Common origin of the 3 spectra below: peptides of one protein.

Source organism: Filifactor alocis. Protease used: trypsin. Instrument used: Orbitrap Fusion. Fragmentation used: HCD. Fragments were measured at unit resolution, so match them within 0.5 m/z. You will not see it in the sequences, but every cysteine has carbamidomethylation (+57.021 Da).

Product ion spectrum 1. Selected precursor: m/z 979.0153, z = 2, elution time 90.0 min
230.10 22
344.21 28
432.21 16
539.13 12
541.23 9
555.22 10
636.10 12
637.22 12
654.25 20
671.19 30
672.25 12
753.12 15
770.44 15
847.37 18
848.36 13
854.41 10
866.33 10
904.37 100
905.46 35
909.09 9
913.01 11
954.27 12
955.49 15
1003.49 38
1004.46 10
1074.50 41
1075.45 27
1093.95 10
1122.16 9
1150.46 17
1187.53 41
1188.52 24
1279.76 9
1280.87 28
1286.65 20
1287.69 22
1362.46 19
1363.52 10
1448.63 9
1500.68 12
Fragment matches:
| m/z | ion |
|---|---|
| 432.21 | y4 |
| 847.37 | y9 |
| 904.37 | y10 +G |
| 1003.49 | y11 +V |
| 1074.50 | y12 +A |
| 1187.53 | y13 +L |
| 1286.65 | y14 +V |
| 1500.68 | y16 +DV |
| 230.10 | b2 +DN |
| 344.21 | b3 +N |
| 671.19 | b6 +IDV |
| 770.44 | b7 +V |
| 954.27 | b9 +LA |
| 555.22 | b5-NH3 |
| 654.25 | b6-NH3 |
| 753.12 | b7-NH3 |
| 866.33 | b8-NH3 |
| 1150.46 | b12-NH3 |
| 672.25 | b6 iso1 |
| 905.46 | y10 iso1 |
| 1004.46 | y11 iso1 |
| 1075.45 | y12 iso1 |
| 1188.52 | y13 iso1 |
Peptide call: DNNIDVVLAVGGGSTIDAVK
Confidence: high, 99%
Other possibilities: none close

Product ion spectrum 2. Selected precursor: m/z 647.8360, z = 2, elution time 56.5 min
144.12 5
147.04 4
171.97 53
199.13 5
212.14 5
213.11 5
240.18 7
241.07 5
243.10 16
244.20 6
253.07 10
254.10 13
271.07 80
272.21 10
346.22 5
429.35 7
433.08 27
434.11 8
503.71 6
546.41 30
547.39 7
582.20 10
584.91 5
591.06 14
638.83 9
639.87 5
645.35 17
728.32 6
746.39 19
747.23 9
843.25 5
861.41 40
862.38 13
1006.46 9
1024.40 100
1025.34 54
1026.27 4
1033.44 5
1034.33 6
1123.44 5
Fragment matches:
| m/z | ion |
|---|---|
| 147.04 | y1 +K |
| 346.22 | y3 +QA |
| 433.08 | y4 +S |
| 546.41 | y5 +I |
| 645.35 | y6 +V |
| 746.39 | y7 +T |
| 861.41 | y8 +D |
| 1024.40 | y9 +Y |
| 1123.44 | y10 +V |
| 591.06 | y11^2 +G |
| 171.97 | b2 +NG |
| 271.07 | b3 +V |
| 434.11 | b4 +Y |
| 862.38 | b8 |
| 728.32 | y7-H2O |
| 843.25 | y8-H2O |
| 1006.46 | y9-H2O |
| 503.71 | y9-H2O^2 |
| 253.07 | b3-H2O |
| 254.10 | b3-NH3 |
| 144.12 | a2 |
| 243.10 | a3 |
| 582.20 | y11-H2O^2 or y11-NH3^2 |
| 638.83 | parent-H2O^2 |
| 547.39 | y5 iso1 |
| 747.23 | y7 iso1 |
| 1025.34 | y9 iso1 |
Peptide call: NGVYDTVISQAK
Confidence: high, 99%
Other possibilities: none close

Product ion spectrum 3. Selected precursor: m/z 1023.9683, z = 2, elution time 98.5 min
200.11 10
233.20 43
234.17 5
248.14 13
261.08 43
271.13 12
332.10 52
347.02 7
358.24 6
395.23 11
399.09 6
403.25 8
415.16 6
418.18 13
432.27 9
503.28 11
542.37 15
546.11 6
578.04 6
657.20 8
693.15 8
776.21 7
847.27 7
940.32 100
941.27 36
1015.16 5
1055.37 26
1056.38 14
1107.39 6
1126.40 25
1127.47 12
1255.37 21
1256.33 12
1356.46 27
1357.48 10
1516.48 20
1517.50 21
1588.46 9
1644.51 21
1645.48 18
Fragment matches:
| m/z | ion |
|---|---|
| 248.14 | y2 +TK |
| 395.23 | y3 +F |
| 542.37 | y4 +F |
| 657.20 | y5 +D |
| 940.32 | y7 +PW |
| 1055.37 | y8 +D |
| 1126.40 | y9 +A |
| 1255.37 | y10 +E |
| 1356.46 | y11 +T |
| 1516.48 | y12 +C |
| 1644.51 | y14 +GA |
| 261.08 | b2 +FI |
| 332.10 | b3 +A |
| 403.25 | b4 +A |
| 1107.39 | b11 |
| 233.20 | a2 |
| 432.27 | a5 |
| 503.28 | a6 |
| 941.27 | y7 iso1 |
| 1056.38 | y8 iso1 |
| 1127.47 | y9 iso1 |
| 1256.33 | y10 iso1 |
| 1357.48 | y11 iso1 |
| 1517.50 | y12 iso1 |
| 1645.48 | y14 iso1 |
Peptide call: FIAAGACTEADPWDFFTK
Confidence: high, 99%
Other possibilities: none close

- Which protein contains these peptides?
  Alcohol dehydrogenase, iron-dependent (HMPREF0389_01593, D6GU03).

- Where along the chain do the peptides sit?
  NGVYDTVISQAK (45-56), DNNIDVVLAVGGGSTIDAVK (86-105), FIAAGACTEADPWDFFTK (106-123).

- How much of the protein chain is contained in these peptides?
  covered=50; length=388 residues; coverage=13%